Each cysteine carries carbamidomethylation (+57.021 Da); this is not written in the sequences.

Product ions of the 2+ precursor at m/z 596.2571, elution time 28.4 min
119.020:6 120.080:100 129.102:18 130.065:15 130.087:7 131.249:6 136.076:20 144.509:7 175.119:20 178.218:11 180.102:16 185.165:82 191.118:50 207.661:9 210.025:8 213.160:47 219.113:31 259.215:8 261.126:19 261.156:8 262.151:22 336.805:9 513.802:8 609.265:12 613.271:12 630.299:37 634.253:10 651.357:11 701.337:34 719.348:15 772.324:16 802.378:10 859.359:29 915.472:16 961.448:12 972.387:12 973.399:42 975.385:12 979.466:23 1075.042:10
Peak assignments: 120.08 (imm. F), 136.08 (imm. Y), 175.12 (y1), 191.12 (a2), 219.11 (b2), 262.15 (y2), 609.27 (y4), 772.32 (y5), 859.36 (y6), 973.40 (y7)
Rank 1: FANSYW(diox)ESR (0.90)
Calculated mass: 1190.4993 Da | Precursor mass error: +0.3 ppm | Intensity explained: 41% | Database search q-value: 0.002 | Precursor neutral mass: 1190.500 Da

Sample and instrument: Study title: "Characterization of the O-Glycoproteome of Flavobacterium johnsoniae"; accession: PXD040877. Derived from Flavobacterium johnsoniae UW101. Sample conditions: strain: UW101; extract: SDS-PAGE gel bands, trypsin digest. Digestion was done with trypsin. Acquired on Orbitrap Fusion Lumos.